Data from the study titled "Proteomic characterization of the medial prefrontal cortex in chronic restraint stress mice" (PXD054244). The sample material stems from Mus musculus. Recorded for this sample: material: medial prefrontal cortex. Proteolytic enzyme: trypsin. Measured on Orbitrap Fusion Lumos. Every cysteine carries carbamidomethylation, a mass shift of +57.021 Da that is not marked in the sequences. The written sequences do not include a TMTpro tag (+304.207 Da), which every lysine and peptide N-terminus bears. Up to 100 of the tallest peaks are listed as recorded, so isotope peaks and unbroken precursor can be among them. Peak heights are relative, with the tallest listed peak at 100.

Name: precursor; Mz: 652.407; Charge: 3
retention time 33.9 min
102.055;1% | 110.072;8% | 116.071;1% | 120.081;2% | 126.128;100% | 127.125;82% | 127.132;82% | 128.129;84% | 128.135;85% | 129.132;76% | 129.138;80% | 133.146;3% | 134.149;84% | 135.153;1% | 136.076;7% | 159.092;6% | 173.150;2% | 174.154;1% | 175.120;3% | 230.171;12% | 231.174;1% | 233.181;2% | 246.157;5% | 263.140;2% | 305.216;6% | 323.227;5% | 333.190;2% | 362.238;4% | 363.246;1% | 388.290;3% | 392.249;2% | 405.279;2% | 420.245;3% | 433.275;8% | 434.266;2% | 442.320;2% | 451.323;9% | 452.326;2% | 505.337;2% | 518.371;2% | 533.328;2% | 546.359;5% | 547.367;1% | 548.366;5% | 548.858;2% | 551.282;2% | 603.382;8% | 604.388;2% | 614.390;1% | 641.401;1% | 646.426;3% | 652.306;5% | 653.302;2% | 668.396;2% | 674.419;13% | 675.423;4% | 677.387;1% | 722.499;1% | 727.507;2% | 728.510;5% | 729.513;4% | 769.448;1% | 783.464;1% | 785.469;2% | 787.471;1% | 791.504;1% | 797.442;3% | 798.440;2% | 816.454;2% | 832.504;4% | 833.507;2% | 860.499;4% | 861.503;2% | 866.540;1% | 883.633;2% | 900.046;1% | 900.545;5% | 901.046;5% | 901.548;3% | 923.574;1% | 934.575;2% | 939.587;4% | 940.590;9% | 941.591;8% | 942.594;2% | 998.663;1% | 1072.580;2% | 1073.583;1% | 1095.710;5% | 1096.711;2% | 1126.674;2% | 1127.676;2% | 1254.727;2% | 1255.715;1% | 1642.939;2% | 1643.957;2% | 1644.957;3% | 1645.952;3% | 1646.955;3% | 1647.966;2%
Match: GAIGAWPDKK
Certainty: 99%
Modified residues: only the fixed ones | Chemical formula: C72[13C]21H150N16[15N]6O22 | Bonds covered: 9 of 9 | Protein: Calmodulin-regulated spectrin-associated protein 1 (Camsap1, A2AHC3) | Location: 455-464 | Taxon: Mus musculus
Explained peaks: 126.128 tag reporter, 127.125 tag reporter, 127.132 tag reporter, 128.129 tag reporter, 128.135 tag reporter, 129.132 tag reporter, 129.138 tag reporter, 133.146 tag reporter, 134.149 tag reporter, 135.153 tag reporter, 159.092 imm(W), 305.216 intact tag, 362.238 b1, 405.279 a2, 433.275 b2, 442.320 y2 2+, 451.323 y1, 452.326 y1 iso1, 518.371 a3, 546.359 b3, 547.367 b3 iso1, 603.382 b4, 604.388 b4 iso1, 641.401 y5 2+, 646.426 a5, 674.419 b5, 675.423 b5 iso1, 832.504 a6, 833.507 a6 iso1, 860.499 b6, 861.503 b6 iso1, 883.633 y2, 998.663 y3, 1072.580 b8, 1073.583 b8 iso1, 1095.710 y4, 1096.711 y4 iso1